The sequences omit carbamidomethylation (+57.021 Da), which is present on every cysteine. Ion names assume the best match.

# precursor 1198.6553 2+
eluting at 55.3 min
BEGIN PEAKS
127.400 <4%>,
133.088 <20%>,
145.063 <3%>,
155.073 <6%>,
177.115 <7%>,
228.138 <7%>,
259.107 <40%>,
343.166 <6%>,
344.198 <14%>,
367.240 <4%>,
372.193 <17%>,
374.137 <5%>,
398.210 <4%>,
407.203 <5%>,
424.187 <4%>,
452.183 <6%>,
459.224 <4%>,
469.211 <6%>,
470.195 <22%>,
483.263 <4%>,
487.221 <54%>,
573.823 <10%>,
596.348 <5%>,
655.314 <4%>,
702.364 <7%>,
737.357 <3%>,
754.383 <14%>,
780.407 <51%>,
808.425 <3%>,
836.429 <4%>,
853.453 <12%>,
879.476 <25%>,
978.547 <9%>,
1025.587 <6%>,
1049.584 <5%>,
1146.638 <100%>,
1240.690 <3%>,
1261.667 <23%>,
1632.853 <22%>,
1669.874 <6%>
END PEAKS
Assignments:
702.364: y7
1669.874: y17
1025.587: y10
596.348: b6-H2O
483.263: b5-H2O
Interpretation: LANTTIIGASDVTNPLIGENGAVR [low, 60%]
Precursor neutral mass: 2395.296 Da

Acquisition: Conditions of this sample: material: bacterial cells; medium: meat simulation medium; time: exponential growth phase. The proteins were cleaved with trypsin. The mass spectrometer used was Q Exactive HF-X, with HCD as the fragmentation method.